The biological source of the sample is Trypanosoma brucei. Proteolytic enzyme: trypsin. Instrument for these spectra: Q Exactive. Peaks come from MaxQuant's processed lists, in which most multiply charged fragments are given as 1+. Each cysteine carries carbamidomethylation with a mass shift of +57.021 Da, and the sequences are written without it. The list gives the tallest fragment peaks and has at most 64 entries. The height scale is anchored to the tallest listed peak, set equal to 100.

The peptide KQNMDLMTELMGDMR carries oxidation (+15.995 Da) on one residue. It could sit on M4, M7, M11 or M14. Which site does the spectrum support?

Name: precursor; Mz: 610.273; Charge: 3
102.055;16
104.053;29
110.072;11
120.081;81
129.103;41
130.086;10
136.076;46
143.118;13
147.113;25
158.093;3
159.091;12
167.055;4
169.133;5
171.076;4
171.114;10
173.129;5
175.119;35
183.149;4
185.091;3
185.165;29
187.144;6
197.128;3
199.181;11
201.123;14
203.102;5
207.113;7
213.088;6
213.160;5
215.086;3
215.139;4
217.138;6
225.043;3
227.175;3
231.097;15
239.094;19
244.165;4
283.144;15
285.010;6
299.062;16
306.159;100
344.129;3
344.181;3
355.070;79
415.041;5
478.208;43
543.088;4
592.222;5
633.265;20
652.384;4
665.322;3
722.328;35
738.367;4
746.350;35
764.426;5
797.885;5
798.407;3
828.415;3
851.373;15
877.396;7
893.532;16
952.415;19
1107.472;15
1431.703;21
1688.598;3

It is M4, and not M7, that fits b5 at 633.265 and b6 at 746.350. With the modification on M4 there is a fit to b5 at 633.265, y6 at 722.328 and b6 at 746.350; with it on M11 there is not. Putting the modification on M4 matches y2 at 306.159, y4 at 478.208 and y6 at 722.328; putting it on M14 does not. Answer: M4 (KQNM[Oxidation]DLMTELMGDMR).

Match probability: 99%
Ion assignments:
y1: 175.119
y2: 306.159
y4: 478.208
y6: 722.328
y7: 851.373
y8: 952.415
b5: 633.265
b6: 746.350
b7: 877.396
b9: 1107.472
y1-NH3: 158.093
y4-NH3 2+: 231.097
y5-NH3: 592.222
int. TEL: 344.181
immonium E: 102.055
immonium M: 104.053